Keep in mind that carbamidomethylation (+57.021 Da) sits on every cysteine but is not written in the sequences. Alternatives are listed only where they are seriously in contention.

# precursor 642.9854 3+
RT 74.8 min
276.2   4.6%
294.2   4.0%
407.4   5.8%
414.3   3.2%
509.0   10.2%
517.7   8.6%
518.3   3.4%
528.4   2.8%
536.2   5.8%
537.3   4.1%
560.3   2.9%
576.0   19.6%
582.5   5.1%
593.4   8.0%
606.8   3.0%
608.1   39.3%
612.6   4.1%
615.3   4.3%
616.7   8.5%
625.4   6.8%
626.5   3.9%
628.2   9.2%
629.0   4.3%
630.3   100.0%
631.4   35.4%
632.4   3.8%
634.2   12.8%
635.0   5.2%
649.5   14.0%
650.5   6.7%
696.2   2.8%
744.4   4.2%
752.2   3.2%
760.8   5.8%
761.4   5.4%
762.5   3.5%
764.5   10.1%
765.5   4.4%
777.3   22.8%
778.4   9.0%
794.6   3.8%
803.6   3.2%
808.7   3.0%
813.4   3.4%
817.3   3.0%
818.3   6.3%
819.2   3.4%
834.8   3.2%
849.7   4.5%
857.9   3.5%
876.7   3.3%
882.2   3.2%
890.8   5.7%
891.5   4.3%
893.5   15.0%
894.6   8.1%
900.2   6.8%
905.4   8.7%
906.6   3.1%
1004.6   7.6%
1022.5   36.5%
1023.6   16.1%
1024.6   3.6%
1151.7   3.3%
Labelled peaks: 294.2 -> y2 +FK | 407.4 -> y3 +L | 764.5 -> y6 +DIE | 893.5 -> y7 +E | 1022.5 -> y8 +E | 576.0 -> y9^2 +K | 414.3 -> b4 | 630.3 -> b6 +TD | 777.3 -> b7 +F | 905.4 -> b8 +K | 517.7 -> b9^2 +E | 582.5 -> b10^2 +E | 276.2 -> y2-H2O | 509.0 -> b9-H2O^2 | 649.5 -> y5 or y10^2 | 631.4 -> b6 13C | 765.5 -> y6 13C | 778.4 -> b7 13C | 894.6 -> y7 13C | 906.6 -> b8 13C | 1023.6 -> y8 13C
Sequences that fit:
  GREATDFKEEDIELFK [99%]
Mods: none
Molecular formula: C85H131N21O30
Calculated mass: 1925.9371 Da
Error: -1.4 ppm
Intensity explained: 59%
Cleavages seen: 8 of 15
Protein match: Uncharacterized protein SAV0385 (SAV0385, P60854)
Observed mass: 1925.934 Da
Stretches of unproven order: G1-A4, T5-D6, D11-E13, F15-K16

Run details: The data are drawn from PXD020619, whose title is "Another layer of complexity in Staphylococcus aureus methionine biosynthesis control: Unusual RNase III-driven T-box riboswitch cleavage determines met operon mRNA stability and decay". The sample was sourced from Staphylococcus aureus subsp. aureus str. Newman. Conditions of this sample: strain: Newman; material: cells; medium: chemically defined medium without methionine; treatment: methionine addition after methionine deprivation; dose: 10 mM methionine; time: 240 min after methionine addition; method: Orbitrap Elite, label-free. The protein sample was treated with trypsin for digestion. For these spectra the fragmentation method was CID. Expect fragment mass errors of up to 0.5 m/z.